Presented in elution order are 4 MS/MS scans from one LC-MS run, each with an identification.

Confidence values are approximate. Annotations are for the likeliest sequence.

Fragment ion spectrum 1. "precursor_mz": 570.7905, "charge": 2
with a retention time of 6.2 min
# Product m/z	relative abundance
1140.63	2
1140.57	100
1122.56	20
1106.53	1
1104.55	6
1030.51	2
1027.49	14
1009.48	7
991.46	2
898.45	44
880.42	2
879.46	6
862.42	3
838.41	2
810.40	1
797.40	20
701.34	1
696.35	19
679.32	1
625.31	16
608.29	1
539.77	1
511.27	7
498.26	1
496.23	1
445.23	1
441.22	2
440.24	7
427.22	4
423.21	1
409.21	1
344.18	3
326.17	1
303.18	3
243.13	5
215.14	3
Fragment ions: 303.18 (y2+), 440.24 (y3+), 511.27 (y4+), 625.31 (y5+), 696.35 (y6+), 797.40 (y7+), 898.45 (y8+), 1027.49 (y9+), 243.13 (b2+), 344.18 (b3+), 445.23 (b4+), 701.34 (b7+), 838.41 (b8+), 423.21 (y3-NH3+), 608.29 (y5-NH3+), 679.32 (y6-NH3+), 441.22 (y8-NH3++), 1009.48 (y9-H2O+), 326.17 (b3-H2O+), 427.22 (b4-H2O+), 498.26 (b5-H2O+), 215.14 (a2+), 810.40 (a8+), 1140.57 (parent+)
Proposed peptide: LETTANAHQR (confidence 99%)

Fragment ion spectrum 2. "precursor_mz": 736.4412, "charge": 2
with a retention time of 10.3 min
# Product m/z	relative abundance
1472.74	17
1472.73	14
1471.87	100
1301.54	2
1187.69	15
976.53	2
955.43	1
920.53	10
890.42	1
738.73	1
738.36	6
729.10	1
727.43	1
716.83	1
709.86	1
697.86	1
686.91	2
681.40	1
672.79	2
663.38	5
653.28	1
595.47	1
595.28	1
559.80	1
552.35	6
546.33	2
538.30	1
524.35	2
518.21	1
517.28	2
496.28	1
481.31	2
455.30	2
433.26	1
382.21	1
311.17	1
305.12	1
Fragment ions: 681.40 (y6+), 920.53 (y9+), 496.28 (y10++), 1187.69 (y12+), 686.91 (y14++), 481.31 (b5+), 552.35 (b6+), 663.38 (b14++), 524.35 (a6+), 727.43 (parent-H2O++), 1471.87 (parent+), 311.17 (internal APAA)
Proposed peptide: VGKPVAPAAGQLVHK (confidence 90%)

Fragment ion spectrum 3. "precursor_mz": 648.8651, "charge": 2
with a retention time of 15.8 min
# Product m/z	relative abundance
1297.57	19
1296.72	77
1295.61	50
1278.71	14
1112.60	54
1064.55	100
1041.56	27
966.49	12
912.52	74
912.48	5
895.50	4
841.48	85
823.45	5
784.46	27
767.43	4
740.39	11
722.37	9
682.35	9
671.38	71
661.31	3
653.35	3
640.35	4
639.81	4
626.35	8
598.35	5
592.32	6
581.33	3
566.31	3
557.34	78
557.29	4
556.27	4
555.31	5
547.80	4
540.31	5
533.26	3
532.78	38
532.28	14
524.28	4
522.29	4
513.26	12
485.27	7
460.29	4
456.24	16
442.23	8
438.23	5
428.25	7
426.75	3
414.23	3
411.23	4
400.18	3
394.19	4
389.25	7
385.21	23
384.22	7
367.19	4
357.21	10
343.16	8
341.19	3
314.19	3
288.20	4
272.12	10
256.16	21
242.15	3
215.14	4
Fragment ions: 288.20 (y2+), 389.25 (y3+), 460.29 (y4+), 557.34 (y5+), 671.38 (y6+), 784.46 (y7+), 841.48 (y8+), 912.52 (y9+), 1041.56 (y10+), 1112.60 (y11+), 592.32 (y12++), 256.16 (b3+), 385.21 (b4+), 456.24 (b5+), 513.26 (b6+), 626.35 (b7+), 740.39 (b8+), 540.31 (y5-NH3+), 767.43 (y7-NH3+), 384.22 (y7-NH3++), 895.50 (y9-NH3+), 547.80 (y11-H2O++), 367.19 (b4-H2O+), 438.23 (b5-H2O+), 722.37 (b8-H2O+), 357.21 (a4+), 428.25 (a5+), 485.27 (a6+), 598.35 (a7+), 640.35 (parent-NH3++), 1296.72 (parent+), 272.12 (internal AAE), 343.16 (internal AAEA)
Proposed peptide: LAAEAGLNPATLR (confidence 99%)

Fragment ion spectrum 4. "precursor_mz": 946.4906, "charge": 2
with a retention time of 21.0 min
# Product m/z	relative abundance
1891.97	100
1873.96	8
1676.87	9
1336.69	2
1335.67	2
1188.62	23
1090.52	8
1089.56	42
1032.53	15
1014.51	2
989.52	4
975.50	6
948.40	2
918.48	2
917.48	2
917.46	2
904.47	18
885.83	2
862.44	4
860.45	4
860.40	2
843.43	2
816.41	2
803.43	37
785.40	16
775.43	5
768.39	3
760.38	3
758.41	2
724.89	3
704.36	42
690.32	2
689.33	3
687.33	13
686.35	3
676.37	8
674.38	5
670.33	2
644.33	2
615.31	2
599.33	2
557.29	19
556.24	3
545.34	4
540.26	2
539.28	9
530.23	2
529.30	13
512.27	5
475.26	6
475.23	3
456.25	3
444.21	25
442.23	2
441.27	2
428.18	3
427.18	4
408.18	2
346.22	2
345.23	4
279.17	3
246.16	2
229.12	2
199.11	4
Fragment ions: 246.16 (y2+), 345.23 (y3+), 545.34 (y5+), 674.38 (y6+), 904.47 (y8+), 975.50 (y9+), 1032.53 (y10+), 1188.62 (y12+), 1335.67 (y13+), 724.89 (y14++), 1676.87 (y16+), 444.21 (b4+), 557.29 (b5+), 704.36 (b6+), 803.43 (b7+), 860.45 (b8+), 917.48 (b9+), 1089.56 (b11+), 785.40 (y7-H2O+), 1014.51 (y10-H2O+), 427.18 (b4-NH3+), 539.28 (b5-H2O+), 540.26 (b5-NH3+), 686.35 (b6-H2O+), 687.33 (b6-NH3+), 843.43 (b8-NH3+), 529.30 (a5+), 676.37 (a6+), 775.43 (a7+), 1891.97 (parent+), 229.12 (internal LD), 456.25 (internal NLDL), 475.26 (internal DLFV), 918.48 (b9+ isotope)
Proposed peptide: TNLDLFVGGATEETVVAR (confidence 99%)

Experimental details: Sampled organism(s): Akkermansia muciniphila ATCC BAA-835. Experimental condition: strain: ATCC BAA-835; treatment: monoculture; medium: BHI base medium; material: cell pellet; time: 24 h. The enzyme used for digestion was trypsin. MS/MS acquired on timsTOF Pro.